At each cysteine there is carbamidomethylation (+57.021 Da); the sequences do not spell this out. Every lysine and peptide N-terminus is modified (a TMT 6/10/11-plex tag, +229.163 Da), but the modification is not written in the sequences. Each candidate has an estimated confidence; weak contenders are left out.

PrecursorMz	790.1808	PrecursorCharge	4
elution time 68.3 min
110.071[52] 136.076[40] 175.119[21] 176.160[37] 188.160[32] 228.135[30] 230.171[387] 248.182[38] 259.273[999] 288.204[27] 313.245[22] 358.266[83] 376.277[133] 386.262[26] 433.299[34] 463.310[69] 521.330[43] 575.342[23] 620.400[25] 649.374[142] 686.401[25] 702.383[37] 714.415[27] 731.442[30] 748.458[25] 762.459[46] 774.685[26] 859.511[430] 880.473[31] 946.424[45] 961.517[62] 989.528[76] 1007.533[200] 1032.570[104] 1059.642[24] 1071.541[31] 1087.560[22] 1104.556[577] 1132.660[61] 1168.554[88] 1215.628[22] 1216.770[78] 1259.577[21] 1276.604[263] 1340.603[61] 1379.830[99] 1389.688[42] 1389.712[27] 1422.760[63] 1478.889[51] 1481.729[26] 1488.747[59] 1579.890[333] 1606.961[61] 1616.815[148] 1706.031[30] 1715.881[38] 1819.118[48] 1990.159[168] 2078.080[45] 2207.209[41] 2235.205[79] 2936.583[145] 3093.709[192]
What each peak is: 376.28 (y1), 463.31 (y2), 649.37 (y4), 762.46 (y5), 859.51 (y6), 1216.77 (y7), 1379.83 (y8), 1606.96 (y10), 1706.03 (y11), 1819.12 (y12), 358.27 (y1-H2O), 731.44 (y9-NH3^2+), 575.34 (b3-CH4SO), 989.53 (b6-CH4SO), 136.08 (immonium Y), 230.17 (cleaved tag)
Possible sequences:
  M(ox)VYREENGDIVQVYKPIGESK	fairly high
Chemical formula: C132[13C]12H232N31[15N]3O42S; Theoretical neutral mass: 3156.7098 Da; Precursor error: -5.0 ppm; Species: Bacillus subtilis; Precursor neutral mass: 3156.694 Da; Stretches of unproven order: M1-D9, Q12-V13, G18-E19

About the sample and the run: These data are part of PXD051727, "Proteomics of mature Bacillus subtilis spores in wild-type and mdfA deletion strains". Source species: Bacillus subtilis PY79. The sample: strain: PY79; material: mature spores; extract: high pH reversed-phase peptide fraction; fraction: 3. The proteins underwent trypsin digestion. Instrument | Orbitrap Fusion.